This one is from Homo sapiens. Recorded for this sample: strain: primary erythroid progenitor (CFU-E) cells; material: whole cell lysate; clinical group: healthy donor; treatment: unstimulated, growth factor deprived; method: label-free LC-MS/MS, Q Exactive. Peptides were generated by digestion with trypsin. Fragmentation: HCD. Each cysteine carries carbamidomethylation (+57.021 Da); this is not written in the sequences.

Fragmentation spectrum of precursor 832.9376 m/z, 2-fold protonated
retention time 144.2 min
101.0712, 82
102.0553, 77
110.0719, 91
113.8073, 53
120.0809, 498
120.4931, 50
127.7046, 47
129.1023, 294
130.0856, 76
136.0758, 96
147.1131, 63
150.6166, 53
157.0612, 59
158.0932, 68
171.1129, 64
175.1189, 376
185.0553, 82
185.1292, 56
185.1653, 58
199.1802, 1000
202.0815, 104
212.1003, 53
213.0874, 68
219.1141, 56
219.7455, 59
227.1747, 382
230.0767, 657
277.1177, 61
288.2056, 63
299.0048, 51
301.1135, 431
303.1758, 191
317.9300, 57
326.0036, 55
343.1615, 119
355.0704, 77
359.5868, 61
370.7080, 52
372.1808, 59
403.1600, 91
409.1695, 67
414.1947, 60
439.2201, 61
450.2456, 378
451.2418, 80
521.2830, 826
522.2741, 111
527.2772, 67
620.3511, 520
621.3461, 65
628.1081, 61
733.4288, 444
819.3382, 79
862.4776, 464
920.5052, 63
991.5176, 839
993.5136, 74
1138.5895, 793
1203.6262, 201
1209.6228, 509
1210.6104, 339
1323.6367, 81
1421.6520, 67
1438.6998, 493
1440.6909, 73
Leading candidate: LLN(+0.98)NAFEELVAFQR
Confidence: 50%
Next best: LLNN(+0.98)AFEELVAFQR (confidence 45%)
Precursor neutral mass: 1663.861 Da
Interpreted peaks, taking the likeliest candidate:
101.0712,imm(Q)
102.0553,imm(E)
120.0809,imm(F)
158.0932,y1-NH3
171.1129,int VA
175.1189,y1
199.1802,a2
202.0815,int N(+0.98)N-CO
219.1141,int AF
227.1747,b2
230.0767,int N(+0.98)N
277.1177,int FE
301.1135,int N(+0.98)NA
303.1758,y2
343.1615,int LN(+0.98)N
414.1947,int LN(+0.98)NA
439.2201,b4-NH3
450.2456,y3
521.2830,y4
527.2772,b5
620.3511,y5
733.4288,y6
862.4776,y7
991.5176,y8
1138.5895,y9
1209.6228,y10
1421.6520,y12-NH3
1438.6998,y12